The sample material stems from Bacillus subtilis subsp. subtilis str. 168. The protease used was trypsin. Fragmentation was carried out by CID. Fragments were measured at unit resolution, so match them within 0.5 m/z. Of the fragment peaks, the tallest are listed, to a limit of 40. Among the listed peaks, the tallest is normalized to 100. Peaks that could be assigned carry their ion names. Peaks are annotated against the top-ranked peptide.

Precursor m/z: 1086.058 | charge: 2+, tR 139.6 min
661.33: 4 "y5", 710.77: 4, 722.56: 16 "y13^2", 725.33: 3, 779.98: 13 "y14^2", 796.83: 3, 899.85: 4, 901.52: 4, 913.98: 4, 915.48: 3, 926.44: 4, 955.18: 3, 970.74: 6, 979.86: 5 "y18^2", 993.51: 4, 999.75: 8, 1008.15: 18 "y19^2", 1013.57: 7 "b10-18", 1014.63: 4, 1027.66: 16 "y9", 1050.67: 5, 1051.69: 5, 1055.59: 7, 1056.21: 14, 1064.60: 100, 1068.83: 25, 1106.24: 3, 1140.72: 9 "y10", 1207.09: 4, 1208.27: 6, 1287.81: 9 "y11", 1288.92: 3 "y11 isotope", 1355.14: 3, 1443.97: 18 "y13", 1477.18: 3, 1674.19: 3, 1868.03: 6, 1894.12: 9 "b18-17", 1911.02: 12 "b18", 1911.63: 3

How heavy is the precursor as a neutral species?
The expression (m/z − 1.00728) × 2 evaluates to 2170.101 Da.

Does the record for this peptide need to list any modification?
Yes, the peptide carries carbamylation on the N-terminus.

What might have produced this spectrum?
(carb)-IGNGLDDGVFLGPVIREDNK
Probability: 0.85
Not ruled out: something else [0.15]

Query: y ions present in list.
y5, y9, y10, y11, y13, y14, y18 and y19.

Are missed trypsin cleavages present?
The peptide has 1, after R16.

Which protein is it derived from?
Malonate-semialdehyde dehydrogenase (iolA, P42412), residues 313 to 332.

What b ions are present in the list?
b18.